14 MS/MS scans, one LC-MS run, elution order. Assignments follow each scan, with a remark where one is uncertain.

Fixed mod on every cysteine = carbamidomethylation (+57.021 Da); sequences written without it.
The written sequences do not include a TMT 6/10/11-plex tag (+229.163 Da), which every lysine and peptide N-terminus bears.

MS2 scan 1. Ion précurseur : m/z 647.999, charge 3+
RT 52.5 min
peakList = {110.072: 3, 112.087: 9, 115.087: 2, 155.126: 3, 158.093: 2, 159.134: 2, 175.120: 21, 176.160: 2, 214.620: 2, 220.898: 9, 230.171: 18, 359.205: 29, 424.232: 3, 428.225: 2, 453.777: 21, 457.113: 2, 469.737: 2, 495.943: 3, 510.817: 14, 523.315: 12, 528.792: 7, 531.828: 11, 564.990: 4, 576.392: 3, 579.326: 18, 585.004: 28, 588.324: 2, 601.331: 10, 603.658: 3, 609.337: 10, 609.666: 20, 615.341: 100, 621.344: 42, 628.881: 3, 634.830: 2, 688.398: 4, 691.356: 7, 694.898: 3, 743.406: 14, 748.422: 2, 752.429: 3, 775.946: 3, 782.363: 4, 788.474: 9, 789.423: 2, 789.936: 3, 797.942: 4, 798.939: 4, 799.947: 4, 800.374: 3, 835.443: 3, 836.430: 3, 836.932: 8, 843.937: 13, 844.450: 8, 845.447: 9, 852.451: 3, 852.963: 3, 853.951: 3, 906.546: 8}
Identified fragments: y1+ +R (175.120), y3+ +PS (359.205), b4+ (906.546), b4++ (453.777), b5++ +R (531.828), b7++ +PP (628.881), y1-NH3+ (158.093), y4-H3PO4+ (428.225), y4-H3PO4++ (214.620), y7-H3PO4+ (782.363), y8-H3PO4++ (469.737), b5-NH3++ (523.315), b9-H3PO4++ (743.406), b11-H3PO4++ (835.443), precursor-H3PO4+++ (615.341), R-NH3 immonium (112.087), tag ion (230.171)
Top hit: FKGDRPPCS(+79.97)PSR
Match probability: 0.99

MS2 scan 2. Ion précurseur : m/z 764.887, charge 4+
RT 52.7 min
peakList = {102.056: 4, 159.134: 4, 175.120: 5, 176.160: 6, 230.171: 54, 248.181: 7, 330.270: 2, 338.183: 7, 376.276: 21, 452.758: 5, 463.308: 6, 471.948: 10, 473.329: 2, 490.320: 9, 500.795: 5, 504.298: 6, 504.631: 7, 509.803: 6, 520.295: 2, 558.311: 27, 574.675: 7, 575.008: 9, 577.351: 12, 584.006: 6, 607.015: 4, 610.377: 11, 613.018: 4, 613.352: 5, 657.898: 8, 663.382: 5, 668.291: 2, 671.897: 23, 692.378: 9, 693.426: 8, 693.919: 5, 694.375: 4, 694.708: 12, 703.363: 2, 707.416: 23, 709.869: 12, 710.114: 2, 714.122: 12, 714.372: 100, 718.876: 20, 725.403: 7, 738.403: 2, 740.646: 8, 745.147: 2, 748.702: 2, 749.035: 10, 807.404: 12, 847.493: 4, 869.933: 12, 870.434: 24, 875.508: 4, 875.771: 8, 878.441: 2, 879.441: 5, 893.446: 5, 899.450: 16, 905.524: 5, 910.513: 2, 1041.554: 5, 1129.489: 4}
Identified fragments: y1+ +K (376.276), y2+ +N (490.320), y3+ +S (577.351), y4+ +D (692.378), y5+ +D (807.404), y6+ +A (878.441), b8++ (671.897), b9++ +A (707.416), b9+++ (471.948), b10+++ +P (504.298), y4-NH3++ (338.183), b8-NH3++ (663.382), b13-H3PO4++ (875.508), E immonium (102.056), tag ion (230.171), b10+++ isotope (504.631)
Top hit: KTARPNSEAPLS(+79.97)GSEDADDSNK
Match probability: 0.85
Could also be: KTARPNSEAPLSGS(+79.97)EDADDSNK (0.15)
The site of the modification is ambiguous.

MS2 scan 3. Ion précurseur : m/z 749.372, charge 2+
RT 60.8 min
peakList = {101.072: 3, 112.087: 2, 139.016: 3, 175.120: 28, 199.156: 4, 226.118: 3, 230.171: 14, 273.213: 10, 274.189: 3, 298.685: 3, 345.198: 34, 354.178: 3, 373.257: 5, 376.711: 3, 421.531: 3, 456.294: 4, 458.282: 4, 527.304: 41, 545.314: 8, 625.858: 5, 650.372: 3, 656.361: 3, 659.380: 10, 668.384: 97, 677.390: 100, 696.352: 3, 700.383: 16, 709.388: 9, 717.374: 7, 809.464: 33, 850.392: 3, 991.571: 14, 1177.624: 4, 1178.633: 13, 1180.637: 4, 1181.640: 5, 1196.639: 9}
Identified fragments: y1+ +R (175.120), y2+ +V (274.189), y3+ +V (373.257), b1+ +D (345.198), b2+ +L (458.282), b5+ +S(+79.97)PQ (850.392), y4-CH4SO+ (456.294), y7-CH4SO+ (809.464), b3-H3PO4+ (527.304), precursor-H3PO4++ (700.383), precursor-CH4SO++ (717.374), PQQ internal (354.178), Q immonium (101.072), R-NH3 immonium (112.087), tag ion (230.171)
Top hit: DLS(+79.97)PQQM(+15.99)VVR
Match probability: 0.99

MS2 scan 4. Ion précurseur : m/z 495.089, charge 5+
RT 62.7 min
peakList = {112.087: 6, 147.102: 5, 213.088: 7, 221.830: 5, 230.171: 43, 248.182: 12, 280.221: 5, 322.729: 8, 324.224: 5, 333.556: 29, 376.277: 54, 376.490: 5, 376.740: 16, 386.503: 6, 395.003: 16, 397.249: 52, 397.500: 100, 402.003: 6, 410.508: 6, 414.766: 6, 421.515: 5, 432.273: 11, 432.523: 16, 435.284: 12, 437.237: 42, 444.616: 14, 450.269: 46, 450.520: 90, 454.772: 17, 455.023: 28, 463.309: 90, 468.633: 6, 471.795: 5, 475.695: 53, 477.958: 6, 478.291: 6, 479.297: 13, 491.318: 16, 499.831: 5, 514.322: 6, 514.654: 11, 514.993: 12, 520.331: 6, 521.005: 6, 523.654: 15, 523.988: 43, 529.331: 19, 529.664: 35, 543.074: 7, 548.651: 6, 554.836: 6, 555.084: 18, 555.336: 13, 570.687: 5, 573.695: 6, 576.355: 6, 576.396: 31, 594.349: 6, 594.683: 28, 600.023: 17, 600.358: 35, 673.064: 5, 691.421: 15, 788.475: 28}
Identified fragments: y1+ +K (376.277), y2+ +S (463.309), y3+ +L (576.396), y4+ +D (691.421), y5+ +P (788.475), b2++ +KG (322.729), b5++ +PTR (499.831), b5+++ (333.556), b5-NH3++ (491.318), R-NH3 immonium (112.087), tag ion (230.171)
Top hit: KGPTRPPRPGT(+79.97)PDLSK
Match probability: 0.85
Could also be: KGPT(+79.97)RPPRPGTPDLSK (0.05)
The site of the modification is ambiguous.

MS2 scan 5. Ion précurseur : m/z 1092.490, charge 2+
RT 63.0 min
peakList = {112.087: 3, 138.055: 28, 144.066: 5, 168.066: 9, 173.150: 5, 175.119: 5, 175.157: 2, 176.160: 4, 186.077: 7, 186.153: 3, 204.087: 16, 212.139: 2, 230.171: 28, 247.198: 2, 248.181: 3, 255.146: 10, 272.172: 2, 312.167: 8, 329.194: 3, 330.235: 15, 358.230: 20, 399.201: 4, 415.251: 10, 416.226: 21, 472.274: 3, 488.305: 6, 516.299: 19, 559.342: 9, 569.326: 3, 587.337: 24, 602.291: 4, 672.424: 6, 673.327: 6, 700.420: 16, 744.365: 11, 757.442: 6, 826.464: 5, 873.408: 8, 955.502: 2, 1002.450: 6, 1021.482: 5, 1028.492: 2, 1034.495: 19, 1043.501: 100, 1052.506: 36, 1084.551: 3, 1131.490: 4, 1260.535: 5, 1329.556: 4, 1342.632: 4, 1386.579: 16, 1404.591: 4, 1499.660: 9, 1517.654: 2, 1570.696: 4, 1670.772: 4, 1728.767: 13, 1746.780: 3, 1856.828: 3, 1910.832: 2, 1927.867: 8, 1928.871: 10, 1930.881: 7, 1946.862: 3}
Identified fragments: y1+ +R (175.119), y2+ +P (272.172), y3+ +G (329.194), y4+ +S (416.226), y6+ +GE (602.291), y7+ +A (673.327), y8+ +A (744.365), y9+ +E (873.408), y10+ +E (1002.450), y11+ +E (1131.490), y12+ +E (1260.535), b1+ +Q (358.230), b2+ +G (415.251), b3+ +T (516.299), b4+ +A (587.337), b5+ +I (700.420), b6+ +G (757.442), y2-NH3+ (255.146), y3-NH3+ (312.167), y4-NH3+ (399.201), y13-H3PO4+ (1329.556), y14-H3PO4+ (1386.579), y15-H3PO4+ (1499.660), y16-H3PO4+ (1570.696), y18-H3PO4+ (1728.767), b4-H2O+ (569.326), b7-H3PO4+ (826.464), b8-H3PO4+ (955.502), b9-H3PO4+ (1084.551), b11-H3PO4+ (1342.632), b15-H3PO4+ (1670.772), a1+ (330.235), a3+ (488.305), a4+ (559.342), a5+ (672.424), precursor-H3PO4++ (1043.501), R-NH3 immonium (112.087), tag ion (230.171)
Top hit: QGTAIGS(+79.97)EEEEAAGESGPR
Match probability: 0.99

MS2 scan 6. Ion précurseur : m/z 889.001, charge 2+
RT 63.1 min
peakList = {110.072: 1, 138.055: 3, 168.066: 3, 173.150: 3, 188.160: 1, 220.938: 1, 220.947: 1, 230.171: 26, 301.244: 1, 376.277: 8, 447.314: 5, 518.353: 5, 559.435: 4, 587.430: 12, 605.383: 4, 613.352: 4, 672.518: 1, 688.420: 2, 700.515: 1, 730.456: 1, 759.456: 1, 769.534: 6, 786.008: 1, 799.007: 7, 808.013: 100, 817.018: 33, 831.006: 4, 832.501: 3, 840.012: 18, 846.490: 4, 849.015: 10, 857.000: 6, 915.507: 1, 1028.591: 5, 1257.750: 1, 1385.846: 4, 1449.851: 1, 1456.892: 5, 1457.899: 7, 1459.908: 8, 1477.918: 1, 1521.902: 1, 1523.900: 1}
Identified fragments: y1+ +K (376.277), y2+ +A (447.314), y3+ +A (518.353), y4+ +S (605.383), b1+ +K (587.430), b2+ +L (700.515), y5-CH4SO+ (688.420), y6-CH4SO+ (759.456), y7-CH4SO+ (846.490), b3-H3PO4+ (769.534), a1+ (559.435), a2+ (672.518), precursor-H3PO4++ (840.012), precursor-CH4SO++ (857.000), tag ion (230.171)
Top hit: KLS(+79.97)SAM(+15.99)SAAK
Match probability: 0.75
Could also be: KLSS(+79.97)AM(+15.99)SAAK (0.25)
The site of the modification is ambiguous.

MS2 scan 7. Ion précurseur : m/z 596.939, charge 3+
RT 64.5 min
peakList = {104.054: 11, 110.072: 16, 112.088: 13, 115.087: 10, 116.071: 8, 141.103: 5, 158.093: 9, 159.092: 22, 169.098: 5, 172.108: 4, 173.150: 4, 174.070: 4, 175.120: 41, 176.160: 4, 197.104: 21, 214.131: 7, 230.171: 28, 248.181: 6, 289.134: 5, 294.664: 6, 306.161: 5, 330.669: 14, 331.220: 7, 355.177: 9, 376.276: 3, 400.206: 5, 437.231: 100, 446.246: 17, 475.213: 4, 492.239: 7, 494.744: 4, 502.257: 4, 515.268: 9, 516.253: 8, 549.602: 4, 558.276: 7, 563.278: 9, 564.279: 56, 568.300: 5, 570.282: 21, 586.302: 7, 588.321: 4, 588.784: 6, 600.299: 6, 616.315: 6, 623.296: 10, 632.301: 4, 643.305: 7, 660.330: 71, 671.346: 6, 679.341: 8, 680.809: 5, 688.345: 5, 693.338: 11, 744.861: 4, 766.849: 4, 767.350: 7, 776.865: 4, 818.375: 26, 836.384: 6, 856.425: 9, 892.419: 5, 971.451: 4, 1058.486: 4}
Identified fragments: y1+ +R (175.120), y2+ +M (306.161), y3+ +W (492.239), y4+ +A (563.278), y5+ +P (660.330), y5++ (330.669), y7++ +GR (437.231), y8++ +D (494.744), y10++ +TS (588.784), b1+ +T (331.220), b2+ +D (446.246), y1-NH3+ (158.093), y2-NH3+ (289.134), y3-NH3+ (475.213), y5-NH3+ (643.305), y6-NH3++ (400.206), y7-NH3+ (856.425), y8-NH3+ (971.451), y9-NH3+ (1058.486), y11-H3PO4++ (623.296), y12-H3PO4++ (680.809), b3-H3PO4+ (515.268), b4-H3PO4+ (616.315), b6-H3PO4+ (818.375), b8-H3PO4++ (516.253), b10-H3PO4++ (600.299), b11-H3PO4++ (693.338), precursor-H3PO4+++ (564.279), PA-CO internal (141.103), PA internal (169.098), GR internal (214.131), PAW internal (355.177), M immonium (104.054), R-NH3 immonium (112.088), W immonium (159.092), tag ion (230.171)
Top hit: TDS(+79.97)TSDGRPAWMR
Match probability: 0.98

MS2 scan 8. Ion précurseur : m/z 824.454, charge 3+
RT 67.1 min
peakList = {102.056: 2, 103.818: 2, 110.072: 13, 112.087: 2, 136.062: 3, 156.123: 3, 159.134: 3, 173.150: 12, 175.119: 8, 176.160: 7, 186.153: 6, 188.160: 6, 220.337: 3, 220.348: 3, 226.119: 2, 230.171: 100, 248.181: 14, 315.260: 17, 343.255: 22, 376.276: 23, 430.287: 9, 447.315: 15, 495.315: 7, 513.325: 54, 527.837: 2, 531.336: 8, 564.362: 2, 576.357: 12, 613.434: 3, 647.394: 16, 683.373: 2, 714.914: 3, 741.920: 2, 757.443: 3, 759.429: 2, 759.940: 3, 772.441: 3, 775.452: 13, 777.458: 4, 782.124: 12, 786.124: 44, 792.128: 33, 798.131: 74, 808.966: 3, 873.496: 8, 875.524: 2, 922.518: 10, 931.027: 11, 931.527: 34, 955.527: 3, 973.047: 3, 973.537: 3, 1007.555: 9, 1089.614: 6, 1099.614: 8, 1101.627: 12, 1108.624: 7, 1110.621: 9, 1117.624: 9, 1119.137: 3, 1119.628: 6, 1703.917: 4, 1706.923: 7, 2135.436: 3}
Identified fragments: y1+ +K (376.276), y2+ +A (447.315), y3+ +E (576.357), y4+ +A (647.394), y5+ +Q (775.452), y9+ (1089.614), b1+ +L (343.255), b2+ +S (430.287), b3+ +T (531.336), y5-H2O+ (757.443), y13-H3PO4++ (873.496), b3-H2O+ (513.325), b6-H3PO4++ (527.837), b10-H3PO4++ (714.914), a1+ (315.260), E immonium (102.056), tag ion (230.171)
Top hit: LSTPS(+79.97)KTEGSAVQAEAK
Match probability: 0.75
Could also be: LST(+79.97)PSKTEGSAVQAEAK (0.15)
The site of the modification is ambiguous.

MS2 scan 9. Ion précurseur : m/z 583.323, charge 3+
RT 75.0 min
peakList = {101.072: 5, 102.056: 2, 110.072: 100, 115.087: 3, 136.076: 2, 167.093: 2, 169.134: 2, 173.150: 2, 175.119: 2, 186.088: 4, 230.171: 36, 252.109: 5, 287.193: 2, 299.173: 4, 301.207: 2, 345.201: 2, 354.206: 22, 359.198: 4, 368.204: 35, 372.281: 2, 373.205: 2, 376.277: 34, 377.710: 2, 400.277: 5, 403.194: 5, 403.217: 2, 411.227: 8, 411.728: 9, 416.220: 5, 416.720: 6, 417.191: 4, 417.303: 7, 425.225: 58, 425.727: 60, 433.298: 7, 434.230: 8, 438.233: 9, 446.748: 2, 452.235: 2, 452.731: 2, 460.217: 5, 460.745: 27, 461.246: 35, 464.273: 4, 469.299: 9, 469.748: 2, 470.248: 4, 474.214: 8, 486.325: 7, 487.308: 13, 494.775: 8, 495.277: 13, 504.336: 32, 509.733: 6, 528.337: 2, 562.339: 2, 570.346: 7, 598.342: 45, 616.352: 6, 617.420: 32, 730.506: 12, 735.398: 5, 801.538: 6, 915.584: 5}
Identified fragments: y1+ +K (376.277), y2+ +Q (504.336), y3+ +L (617.420), y4+ +L (730.506), y5+ +A (801.538), y6+ +N (915.584), b1+ +G (287.193), b2+ +L (400.277), b5++ +S(+79.97)EH (417.191), b6++ +N (474.214), b7++ +A (509.733), y2-H2O+ (486.325), y2-NH3+ (487.308), b3-H3PO4+ (469.299), b4-H3PO4+ (598.342), b5-H3PO4+ (735.398), b5-H3PO4++ (368.204), b6-H3PO4++ (425.225), b7-H3PO4++ (460.745), a2+ (372.281), NA internal (186.088), HN internal (252.109), NAL internal (299.173), Q immonium (101.072), E immonium (102.056), H immonium (110.072), tag ion (230.171), b6-H3PO4++ isotope (425.727)
Top hit: GLS(+79.97)EHNALLQK
Match probability: 0.99

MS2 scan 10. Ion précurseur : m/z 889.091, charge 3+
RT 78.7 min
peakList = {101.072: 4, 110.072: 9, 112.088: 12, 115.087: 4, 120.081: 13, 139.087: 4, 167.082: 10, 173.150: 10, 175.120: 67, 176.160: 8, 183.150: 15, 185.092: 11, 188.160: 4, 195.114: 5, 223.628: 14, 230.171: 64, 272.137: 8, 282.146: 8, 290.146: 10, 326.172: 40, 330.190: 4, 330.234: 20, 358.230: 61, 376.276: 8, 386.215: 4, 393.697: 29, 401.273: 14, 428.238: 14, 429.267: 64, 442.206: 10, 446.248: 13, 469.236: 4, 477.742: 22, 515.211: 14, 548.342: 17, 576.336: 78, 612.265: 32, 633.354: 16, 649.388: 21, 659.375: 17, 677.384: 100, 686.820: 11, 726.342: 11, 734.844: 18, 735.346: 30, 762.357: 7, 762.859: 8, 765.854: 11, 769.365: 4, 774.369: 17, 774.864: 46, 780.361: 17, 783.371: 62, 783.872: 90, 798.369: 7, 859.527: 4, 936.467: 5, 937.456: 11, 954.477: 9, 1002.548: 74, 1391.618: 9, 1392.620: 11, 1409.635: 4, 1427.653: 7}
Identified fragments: y1+ +R (175.120), y2+ +D (290.146), y3+ +R (446.248), y3++ (223.628), y7++ (393.697), b1+ +Q (358.230), b2+ +A (429.267), b3+ +F (576.336), b4+ +T (677.384), b7+ +PID (1002.548), y2-H2O+ (272.137), y3-H2O+ (428.238), y7-NH3+ (769.365), y9-H3PO4+ (954.477), y9-H3PO4++ (477.742), y15-H3PO4++ (734.844), y16-H3PO4++ (783.371), b4-H2O+ (659.375), a1+ (330.234), a2+ (401.273), a3+ (548.342), a4+ (649.388), PS-H2O internal (167.082), PS internal (185.092), PP internal (195.114), PPS internal (282.146), PID internal (326.172), PSGSAD internal (515.211), Q immonium (101.072), R-NH3 immonium (112.088), F immonium (120.081), tag ion (230.171), y15-H3PO4++ isotope (735.346), y16-H3PO4++ isotope (783.872)
Top hit: QAFTPIDPPSGSADVS(+79.97)PAGDRDR
Match probability: 0.98

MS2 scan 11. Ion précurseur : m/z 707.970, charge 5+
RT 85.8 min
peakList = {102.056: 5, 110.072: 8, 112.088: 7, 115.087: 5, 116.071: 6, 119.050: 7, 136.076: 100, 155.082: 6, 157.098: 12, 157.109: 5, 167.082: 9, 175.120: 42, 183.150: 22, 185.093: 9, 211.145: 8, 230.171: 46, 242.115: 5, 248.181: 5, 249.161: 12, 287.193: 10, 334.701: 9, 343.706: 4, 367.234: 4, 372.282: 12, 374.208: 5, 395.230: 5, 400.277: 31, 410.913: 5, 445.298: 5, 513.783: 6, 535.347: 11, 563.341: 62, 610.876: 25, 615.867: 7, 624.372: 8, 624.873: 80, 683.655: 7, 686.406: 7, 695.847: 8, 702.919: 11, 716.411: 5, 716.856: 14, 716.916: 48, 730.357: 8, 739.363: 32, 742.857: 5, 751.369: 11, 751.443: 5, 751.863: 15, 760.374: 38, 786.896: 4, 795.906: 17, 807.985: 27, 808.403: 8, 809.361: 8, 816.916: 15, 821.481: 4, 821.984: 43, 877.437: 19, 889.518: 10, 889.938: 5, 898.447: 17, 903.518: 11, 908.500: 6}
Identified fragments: y1+ +R (175.120), y8++ (513.783), y13++ (809.361), b1+ +G (287.193), b2+ +L (400.277), b3+ +Y (563.341), b8++ (624.873), b10++ +PS (716.916), b12++ +PI (821.984), b13++ +Y (903.518), y1-H2O+ (157.109), y12-H3PO4++ (716.856), y13-H3PO4++ (760.374), y14-H3PO4++ (816.916), y15-H3PO4++ (898.447), b8-H2O++ (615.867), a2+ (372.282), a3+ (535.347), PG internal (155.082), PS-CO internal (157.098), PS-H2O internal (167.082), PI-CO internal (183.150), PS internal (185.093), PI internal (211.145), PGS internal (242.115), LYP internal (374.208), PSPI internal (395.230), SK internal (445.298), PGSSK internal (686.406), E immonium (102.056), R-NH3 immonium (112.088), Y immonium (136.076), tag ion (230.171)
Top hit: GLYPGSSKPSPIYISSYSS(+79.97)PAREQNRR
Match probability: 0.50
Could also be: GLYPGSSKPSPIYISSYS(+79.97)SPAREQNRR (0.20); GLYPGSSKPSPIYISS(+79.97)YSSPAREQNRR (0.20)
The site of the modification is ambiguous.

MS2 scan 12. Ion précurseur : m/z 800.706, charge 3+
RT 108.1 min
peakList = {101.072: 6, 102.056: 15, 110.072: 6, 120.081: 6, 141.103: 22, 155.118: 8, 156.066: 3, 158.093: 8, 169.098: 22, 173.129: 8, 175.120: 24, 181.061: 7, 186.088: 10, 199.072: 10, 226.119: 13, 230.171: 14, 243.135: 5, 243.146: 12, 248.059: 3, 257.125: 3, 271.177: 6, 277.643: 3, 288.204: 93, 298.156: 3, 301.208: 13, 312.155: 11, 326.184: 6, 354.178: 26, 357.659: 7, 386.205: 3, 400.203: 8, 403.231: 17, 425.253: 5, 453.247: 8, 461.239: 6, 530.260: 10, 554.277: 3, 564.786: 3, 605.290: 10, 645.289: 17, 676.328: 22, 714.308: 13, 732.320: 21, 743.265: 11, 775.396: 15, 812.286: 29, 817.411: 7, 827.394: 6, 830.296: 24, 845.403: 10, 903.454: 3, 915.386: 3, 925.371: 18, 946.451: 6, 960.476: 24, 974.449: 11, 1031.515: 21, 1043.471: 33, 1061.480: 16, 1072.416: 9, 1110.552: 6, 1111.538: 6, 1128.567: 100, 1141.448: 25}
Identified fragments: y1+ +R (175.120), y2+ +L (288.204), y3+ +D (403.231), y5+ +SD (605.290), y6+ +A (676.328), y7+ +V (775.396), y8+ +Q (903.454), y9+ +G (960.476), y10+ +A (1031.515), y11+ +P (1128.567), y11++ (564.786), b1+ +A (301.208), b2+ +C (461.239), b4+ +S(+79.97)D (743.265), b5+ +S (830.296), b7+ +LE (1072.416), y1-NH3+ (158.093), y2-NH3+ (271.177), y3-NH3+ (386.205), y11-H2O+ (1110.552), y11-NH3+ (1111.538), b3-H3PO4+ (530.260), b4-H3PO4+ (645.289), b5-H3PO4+ (732.320), b5-H2O+ (812.286), b6-H3PO4+ (845.403), b6-H2O+ (925.371), b7-H3PO4+ (974.449), b8-H3PO4+ (1061.480), b8-H2O+ (1141.448), PA-CO internal (141.103), PA internal (169.098), GQ internal (186.088), PAG internal (226.119), LE internal (243.135), AGQ internal (257.125), PAGQ internal (354.178), PAGQV internal (453.247), Q immonium (101.072), E immonium (102.056), tag ion (230.171)
Top hit: ACS(+79.97)DSLESIPAGQVASDDLR
Match probability: 0.99

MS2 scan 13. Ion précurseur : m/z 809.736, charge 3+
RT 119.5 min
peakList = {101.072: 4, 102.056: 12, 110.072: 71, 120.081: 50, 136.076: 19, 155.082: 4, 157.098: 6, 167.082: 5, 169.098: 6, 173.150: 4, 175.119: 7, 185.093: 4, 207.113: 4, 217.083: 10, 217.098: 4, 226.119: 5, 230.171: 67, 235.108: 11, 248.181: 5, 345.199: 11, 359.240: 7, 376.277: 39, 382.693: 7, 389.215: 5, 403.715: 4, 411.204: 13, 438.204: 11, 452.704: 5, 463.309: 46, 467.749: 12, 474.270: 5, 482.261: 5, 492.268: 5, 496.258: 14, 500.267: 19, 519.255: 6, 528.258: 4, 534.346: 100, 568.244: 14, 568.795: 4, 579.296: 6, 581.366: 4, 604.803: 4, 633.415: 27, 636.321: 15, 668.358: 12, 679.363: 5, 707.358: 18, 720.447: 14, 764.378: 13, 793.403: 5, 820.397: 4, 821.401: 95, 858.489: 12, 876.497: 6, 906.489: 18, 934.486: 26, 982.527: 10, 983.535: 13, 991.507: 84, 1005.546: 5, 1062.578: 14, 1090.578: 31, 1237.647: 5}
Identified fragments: y1+ +K (376.277), y2+ +S (463.309), y3+ +A (534.346), y4+ +V (633.415), y5+ +S (720.447), b1+ +D (345.199), b2+ +F (492.268), b3+ +S (579.296), b4+ +G (636.321), b5+ +A (707.358), b6+ +G (764.378), b7+ +G (821.401), b8+ +I (934.486), b9+ +G (991.507), b10+ +V (1090.578), b11+ +F (1237.647), y7-H3PO4+ (876.497), y8-H3PO4+ (1005.546), a5+ (679.363), a7+ (793.403), a8+ (906.489), a10+ (1062.578), GV internal (157.098), FS-CO internal (207.113), SE internal (217.083), FS-H2O internal (217.098), FS internal (235.108), E immonium (102.056), F immonium (120.081), tag ion (230.171)
Top hit: DFSGAGGIGVFSES(+79.97)SSVASK
Match probability: 0.45
Could also be: DFSGAGGIGVFSESS(+79.97)SVASK (0.45); DFSGAGGIGVFS(+79.97)ESSSVASK (0.05)
The site of the modification is ambiguous.

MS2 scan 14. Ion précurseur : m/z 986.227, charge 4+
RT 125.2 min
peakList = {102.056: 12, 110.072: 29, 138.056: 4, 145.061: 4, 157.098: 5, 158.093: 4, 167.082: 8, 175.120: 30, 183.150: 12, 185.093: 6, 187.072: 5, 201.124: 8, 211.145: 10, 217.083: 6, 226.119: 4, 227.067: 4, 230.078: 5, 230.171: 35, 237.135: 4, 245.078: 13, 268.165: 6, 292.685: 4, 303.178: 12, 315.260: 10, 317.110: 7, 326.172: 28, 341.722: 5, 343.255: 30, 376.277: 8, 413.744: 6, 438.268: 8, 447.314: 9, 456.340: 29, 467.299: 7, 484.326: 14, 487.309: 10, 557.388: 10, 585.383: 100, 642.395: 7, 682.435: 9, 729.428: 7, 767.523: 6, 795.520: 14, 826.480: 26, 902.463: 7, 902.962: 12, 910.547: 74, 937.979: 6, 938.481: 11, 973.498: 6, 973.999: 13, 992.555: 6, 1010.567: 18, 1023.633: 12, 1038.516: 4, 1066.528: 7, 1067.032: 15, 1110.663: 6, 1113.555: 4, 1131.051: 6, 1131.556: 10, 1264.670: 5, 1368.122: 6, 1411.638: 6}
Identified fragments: y1+ +R (175.120), y4+ +PLV (484.326), y6+ +GT (642.395), y7+ +S (729.428), y8+ +P (826.480), y8++ (413.744), y10+ +PS (1010.567), b1+ +L (343.255), b2+ +L (456.340), b3+ +E (585.383), b4+ +P (682.435), b5+ +L (795.520), b6+ +D (910.547), b7+ +L (1023.633), b8+ +S (1110.663), y1-NH3+ (158.093), y4-NH3+ (467.299), y10-H2O+ (992.555), y13-H3PO4+ (1264.670), y19-H3PO4++ (902.463), y20-H3PO4++ (937.979), y21-H3PO4++ (973.498), y23-H3PO4++ (1066.528), y24-H3PO4++ (1131.051), a1+ (315.260), a3+ (557.388), a5+ (767.523), SG internal (145.061), PS-CO internal (157.098), PS-H2O internal (167.082), PL-CO internal (183.150), PS internal (185.093), EG internal (187.072), LS internal (201.124), PL internal (211.145), DE-CO internal (217.083), DE-H2O internal (227.067), DN internal (230.078), DE internal (245.078), SGGD internal (317.110), PLD internal (326.172), E immonium (102.056), tag ion (230.171), y19-H3PO4++ isotope (902.962), y20-H3PO4++ isotope (938.481), y21-H3PO4++ isotope (973.999), y23-H3PO4++ isotope (1067.032), y24-H3PO4++ isotope (1131.556)
Top hit: LLEPLDLSGGDEDEGEAAGGPRGDNAS(+79.97)PSPSGTPLVR
Match probability: 0.90
Could also be: LLEPLDLSGGDEDEGEAAGGPRGDNASPS(+79.97)PSGTPLVR (0.05); LLEPLDLSGGDEDEGEAAGGPRGDNAS(+79.97)PSPSTGPLVR (0.05)

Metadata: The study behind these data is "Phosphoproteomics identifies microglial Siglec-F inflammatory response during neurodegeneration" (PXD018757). The sample material stems from Mus musculus. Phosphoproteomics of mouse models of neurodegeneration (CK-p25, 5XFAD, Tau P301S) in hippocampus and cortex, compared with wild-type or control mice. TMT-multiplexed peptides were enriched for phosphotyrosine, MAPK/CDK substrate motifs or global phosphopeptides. Experimental condition: method: TMT labelled, phosphopeptide enrichment, LC-MS/MS. Proteolysis was carried out with trypsin. Fragmentation was done with HCD.